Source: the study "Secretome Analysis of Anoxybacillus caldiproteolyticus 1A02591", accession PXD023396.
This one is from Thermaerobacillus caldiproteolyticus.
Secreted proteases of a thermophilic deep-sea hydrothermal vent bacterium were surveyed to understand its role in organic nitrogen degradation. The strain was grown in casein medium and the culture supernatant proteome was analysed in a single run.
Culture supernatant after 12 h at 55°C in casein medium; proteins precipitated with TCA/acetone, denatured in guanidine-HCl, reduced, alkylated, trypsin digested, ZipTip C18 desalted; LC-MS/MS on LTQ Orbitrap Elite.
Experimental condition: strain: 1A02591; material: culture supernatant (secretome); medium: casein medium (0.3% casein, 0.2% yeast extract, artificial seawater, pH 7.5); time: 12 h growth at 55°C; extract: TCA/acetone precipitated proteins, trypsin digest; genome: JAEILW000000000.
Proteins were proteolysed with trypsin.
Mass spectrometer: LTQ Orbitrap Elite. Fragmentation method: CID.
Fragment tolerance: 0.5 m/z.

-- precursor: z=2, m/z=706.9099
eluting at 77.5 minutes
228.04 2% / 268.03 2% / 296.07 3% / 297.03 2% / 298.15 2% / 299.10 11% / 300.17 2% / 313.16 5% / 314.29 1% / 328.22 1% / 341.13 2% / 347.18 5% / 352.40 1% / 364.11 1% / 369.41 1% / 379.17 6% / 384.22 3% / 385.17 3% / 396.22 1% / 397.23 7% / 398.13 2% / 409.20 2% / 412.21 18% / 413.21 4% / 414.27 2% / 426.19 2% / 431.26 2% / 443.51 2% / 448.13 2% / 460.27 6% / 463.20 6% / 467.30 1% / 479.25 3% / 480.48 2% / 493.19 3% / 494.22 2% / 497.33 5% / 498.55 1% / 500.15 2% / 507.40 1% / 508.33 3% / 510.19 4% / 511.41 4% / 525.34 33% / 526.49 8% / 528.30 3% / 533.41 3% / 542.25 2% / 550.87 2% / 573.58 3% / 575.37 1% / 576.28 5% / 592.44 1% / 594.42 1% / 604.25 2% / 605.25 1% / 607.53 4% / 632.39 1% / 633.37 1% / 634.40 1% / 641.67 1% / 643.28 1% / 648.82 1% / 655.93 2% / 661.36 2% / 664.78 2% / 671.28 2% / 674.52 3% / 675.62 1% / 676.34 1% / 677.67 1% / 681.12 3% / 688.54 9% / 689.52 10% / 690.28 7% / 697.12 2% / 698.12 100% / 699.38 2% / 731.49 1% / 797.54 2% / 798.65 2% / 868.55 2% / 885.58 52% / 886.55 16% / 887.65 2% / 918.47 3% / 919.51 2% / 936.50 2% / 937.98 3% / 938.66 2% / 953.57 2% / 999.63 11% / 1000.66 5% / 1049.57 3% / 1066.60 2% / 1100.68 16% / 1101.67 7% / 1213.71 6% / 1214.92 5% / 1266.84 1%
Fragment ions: 296.07 (b3-NH3), 313.16 (b3), 347.18 (y3), 397.23 (b4-NH3), 398.13 (b4-NH3 iso1), 460.27 (y4), 510.19 (b5-H2O), 528.30 (b5), 674.52 (y6), 675.62 (y6 iso1), 698.12 (prec-H2O²⁺), 885.58 (y8), 886.55 (y8 iso1), 999.63 (y9), 1000.66 (y9 iso1), 1049.57 (b10-NH3), 1100.68 (y10), 1101.67 (y10 iso1), 1213.71 (y11)
Interpretation: QAITNPNTIISIK (confident, 99%)
Modifications: none; Bonds covered: 7 of 12; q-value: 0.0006; Protein match: Chaperone protein DnaK (dnaK, A0A7W0BYK5); Residues: 56-68; Precursor neutral mass: 1411.805 Da